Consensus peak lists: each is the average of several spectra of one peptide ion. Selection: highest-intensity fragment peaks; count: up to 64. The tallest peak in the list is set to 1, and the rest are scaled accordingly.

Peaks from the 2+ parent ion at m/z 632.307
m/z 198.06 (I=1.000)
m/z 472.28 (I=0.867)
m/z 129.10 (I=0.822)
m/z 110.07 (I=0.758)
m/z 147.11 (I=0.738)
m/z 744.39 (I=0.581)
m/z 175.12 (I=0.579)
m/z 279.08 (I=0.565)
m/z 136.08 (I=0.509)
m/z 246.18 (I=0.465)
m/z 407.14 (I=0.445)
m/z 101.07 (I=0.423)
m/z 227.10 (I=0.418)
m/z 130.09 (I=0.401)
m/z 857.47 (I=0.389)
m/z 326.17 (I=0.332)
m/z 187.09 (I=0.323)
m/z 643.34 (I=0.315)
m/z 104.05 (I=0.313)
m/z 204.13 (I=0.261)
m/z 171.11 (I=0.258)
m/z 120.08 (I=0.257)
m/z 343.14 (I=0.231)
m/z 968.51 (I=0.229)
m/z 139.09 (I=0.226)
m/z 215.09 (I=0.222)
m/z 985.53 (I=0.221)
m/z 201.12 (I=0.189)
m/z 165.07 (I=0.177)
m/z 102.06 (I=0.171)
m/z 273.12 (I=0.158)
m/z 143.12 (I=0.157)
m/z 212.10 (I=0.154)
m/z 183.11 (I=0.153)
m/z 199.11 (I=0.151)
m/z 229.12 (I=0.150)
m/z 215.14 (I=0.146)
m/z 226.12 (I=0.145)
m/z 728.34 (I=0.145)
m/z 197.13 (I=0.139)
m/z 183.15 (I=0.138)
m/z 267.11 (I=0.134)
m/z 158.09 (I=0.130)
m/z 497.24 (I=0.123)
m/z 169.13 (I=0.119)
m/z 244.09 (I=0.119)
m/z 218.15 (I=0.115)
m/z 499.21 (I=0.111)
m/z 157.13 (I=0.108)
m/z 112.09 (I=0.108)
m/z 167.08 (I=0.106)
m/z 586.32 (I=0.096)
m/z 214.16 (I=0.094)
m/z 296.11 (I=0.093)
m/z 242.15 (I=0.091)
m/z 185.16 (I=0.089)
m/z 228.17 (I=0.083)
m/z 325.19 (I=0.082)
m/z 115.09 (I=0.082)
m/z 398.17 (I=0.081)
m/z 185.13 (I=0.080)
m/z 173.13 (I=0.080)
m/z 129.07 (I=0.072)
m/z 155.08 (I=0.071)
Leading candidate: M(ox)MQLTGNPEVK, more likely than not; MM(ox)QLTGNPEVK, less likely
Organism: Escherichia coli
Ions assigned (first sequence): 147.11 = y1, 246.18 = y2, 472.28 = y4, 586.32 = y5, 643.34 = y6, 744.39 = y7, 857.47 = y8, 985.53 = y9, 279.08 = b2, 407.14 = b3, 129.10 = y1-H2O, 130.09 = y1-NH3, 228.17 = y2-H2O, 968.51 = y9-NH3, 215.09 = b2-CH4SO, 343.14 = b3-CH4SO, 728.34 = b7-CH4SO, 273.12 = int TGN, 326.17 = int PEV, 398.17 = int GNPE, 101.07 = imm(Q), 102.06 = imm(E), 104.05 = imm(M)

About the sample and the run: The sample under study is from Escherichia coli. Fragmented by HCD.